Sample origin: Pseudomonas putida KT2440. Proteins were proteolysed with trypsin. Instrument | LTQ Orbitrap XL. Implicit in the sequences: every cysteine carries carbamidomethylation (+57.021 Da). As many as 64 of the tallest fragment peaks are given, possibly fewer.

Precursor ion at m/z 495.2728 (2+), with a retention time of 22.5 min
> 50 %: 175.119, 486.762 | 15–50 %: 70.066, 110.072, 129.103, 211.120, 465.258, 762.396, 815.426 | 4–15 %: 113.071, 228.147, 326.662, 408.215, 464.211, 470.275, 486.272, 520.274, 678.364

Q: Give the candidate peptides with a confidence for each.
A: ARLEHAHR (98%)

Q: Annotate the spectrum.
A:
- 175.119: y1
- 520.274: y4
- 762.396: y6
- 228.147: b2
- 470.275: b4
- 678.364: b6
- 815.426: b7
- 408.215: b7^2+
- 211.120: b2-17
- 486.272: p-18^2+
- 486.762: p-17^2+
- 110.072: imm(H)